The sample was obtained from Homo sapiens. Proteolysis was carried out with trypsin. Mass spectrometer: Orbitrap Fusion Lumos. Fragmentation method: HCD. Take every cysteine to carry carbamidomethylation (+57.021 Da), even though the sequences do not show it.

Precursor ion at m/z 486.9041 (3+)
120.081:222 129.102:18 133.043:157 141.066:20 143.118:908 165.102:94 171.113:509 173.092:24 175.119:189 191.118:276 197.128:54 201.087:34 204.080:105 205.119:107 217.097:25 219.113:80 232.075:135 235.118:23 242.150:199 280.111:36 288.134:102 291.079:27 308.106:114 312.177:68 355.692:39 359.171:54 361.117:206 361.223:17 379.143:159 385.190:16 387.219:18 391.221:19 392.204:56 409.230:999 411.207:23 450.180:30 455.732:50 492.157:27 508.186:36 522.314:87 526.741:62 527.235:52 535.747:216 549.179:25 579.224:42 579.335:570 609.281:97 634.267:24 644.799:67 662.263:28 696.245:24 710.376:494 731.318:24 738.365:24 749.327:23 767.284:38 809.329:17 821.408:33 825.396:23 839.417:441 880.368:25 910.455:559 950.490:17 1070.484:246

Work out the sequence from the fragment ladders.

A precursor at m/z 486.9041 with charge 3+ means a neutral mass of 1457.690 Da.

Here is the y series, read from the C-terminus and starting from water plus a proton (19.018):
y1 175.119: +156.101 = R
y2 312.177: +137.058 = H
y3 409.230: +97.053 = P
y4 522.314: +113.084 = L/I
y5 579.335: +57.021 = G
y6 710.376: +131.041 = M
y7 839.417: +129.041 = E
y8 910.455: +71.038 = A
y9 1070.484: +160.029 = C(+57.02)
Last y ion to whole peptide (MH+): 388.21 = a stretch of undetermined residues

The b-ion series, read from the N-terminus, with a start of 1.007 (one proton):
b2 171.113: +170.106 = a gap consistent with A + V, or G + L/I
b3 242.150: +71.037 = A
b(n) 749.327: +507.177 = a stretch of undetermined residues
b(n) 880.368: +131.041 = M

From b 242.150, y 1070.484 and the neutral mass: 147.07 = F

Together the steps give <gap 170.106>AFCAEMGLPHR, with each open stretch written as its mass. L = Leu or Ile.

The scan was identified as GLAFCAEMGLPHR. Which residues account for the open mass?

- GL: calculated 170.106, observed 170.106
Whole peptide: calculated 1457.691 Da, measured 1457.690.

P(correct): 99%
Annotation: 409.230 (y(3)) | 143.118 (a(2)) | 579.335 (y(5)) | 910.455 (y(8)) | 171.113 (b(2)) | 710.376 (y(6)) | 839.417 (y(7)) | 191.118 (int AF-CO) | 1070.484 (y(9)) | 120.081 (imm F) | 535.747 (y(9)^2) | 361.117 (int CAE) | 242.150 (b(3)) | 175.119 (y(1)) | 379.143 (int AFC) | 133.043 (imm C(cam)) | 232.075 (int CA) | 308.106 (int FC) | 205.119 (y(3)^2) | 204.080 (int CA-CO) | 609.281 (y(10)^2) | 522.314 (y(4)) | 219.113 (int AF) | 312.177 (y(2)) | 644.799 (y(11)^2) | 526.741 (y(9)-H2O^2) | 392.204 (y(3)-NH3) | 527.235 (y(9)-NH3^2) | 455.732 (y(8)^2) | 355.692 (y(6)^2) | 280.111 (int FC-CO) | 508.186 (int FCAE) | 201.087 (int AE) | 821.408 (y(7)-H2O) | 450.180 (int AFCA) | 492.157 (int CAEM) | 880.368 (b(8)) | 731.318 (b(7)-H2O) | 173.092 (int AE-CO) | 235.118 (int PH) | 411.207 (y(7)-H2O^2) | 749.327 (b(7)) | 391.221 (y(3)-H2O)